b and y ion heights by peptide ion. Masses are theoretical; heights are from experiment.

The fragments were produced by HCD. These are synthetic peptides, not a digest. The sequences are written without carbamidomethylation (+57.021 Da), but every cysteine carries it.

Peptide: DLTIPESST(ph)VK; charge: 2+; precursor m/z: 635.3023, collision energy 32
147.113	0.07 [y1];
229.118	0.28 [b2];
246.181	0.03 [y2];
330.166	0.43 [b3];
414.181	0.12 [y7(2+)];
601.259	0.07 [y5];
827.355	1.00 [y7];
940.439	0.09 [y8];
1041.486	0.14 [y9]

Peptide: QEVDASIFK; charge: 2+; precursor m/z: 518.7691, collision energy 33
147.113	0.44 [y1];
258.108	0.15 [b2];
294.181	0.99 [y2];
357.177	0.03 [b3];
390.219	0.03 [y7(2+)];
407.265	0.14 [y3];
494.297	0.31 [y4];
565.334	0.54 [y5];
680.361	1.00 [y6];
779.430	0.44 [y7];
908.472	0.08 [y8]

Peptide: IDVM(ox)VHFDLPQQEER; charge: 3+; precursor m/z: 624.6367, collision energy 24
175.119	0.02 [y1];
229.118	0.31 [b2];
281.135	0.01 [y4(2+)];
304.162	0.06 [y2];
328.187	0.03 [b3];
356.178	0.01 [b6(2+)];
393.691	0.84 [y6(2+)];
429.713	0.02 [b7(2+)];
433.204	0.08 [y3];
450.233	0.07 [y7(2+)];
475.222	0.03 [b4];
487.226	0.15 [b8(2+)];
543.768	0.08 [b9(2+)];
561.263	0.19 [y4];
574.291	0.02 [b5];
581.280	0.02 [y9(2+)];
592.294	0.03 [b10(2+)];
649.810	0.08 [y10(2+)];
656.324	0.02 [b11(2+)];
689.321	0.13 [y5];
699.344	0.06 [y11(2+)];
711.349	0.03 [b6];
720.353	0.01 [b12(2+)];
772.862	0.20 [y12(2+)];
786.374	0.42 [y6];
822.396	0.81 [y13(2+)];
858.418	0.06 [b7];
879.909	1.00 [y14(2+)];
899.458	0.05 [y7];
973.445	0.16 [b8];
1014.485	0.04 [y8];
1086.529	0.27 [b9];
1161.553	0.03 [y9];
1298.612	0.02 [y10];
1311.640	0.01 [b11]

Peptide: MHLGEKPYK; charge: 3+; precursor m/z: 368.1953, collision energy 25
147.113	0.17 [y1];
204.118	0.25 [y3(2+)];
268.166	0.03 [y4(2+)];
269.107	0.65 [b2];
310.176	0.18 [y2];
332.687	0.01 [y5(2+)];
348.679	0.01 [b6(2+)];
361.198	0.18 [y6(2+)];
382.191	0.19 [b3];
397.205	0.03 [b7(2+)];
407.229	0.70 [y3];
417.740	0.43 [y7(2+)];
439.212	0.09 [b4];
478.737	0.06 [b8(2+)];
486.269	1.00 [y8(2+)];
535.324	0.07 [y4];
568.255	0.17 [b5];
664.366	0.03 [y5];
696.350	0.03 [b6];
721.388	0.29 [y6];
834.472	0.07 [y7]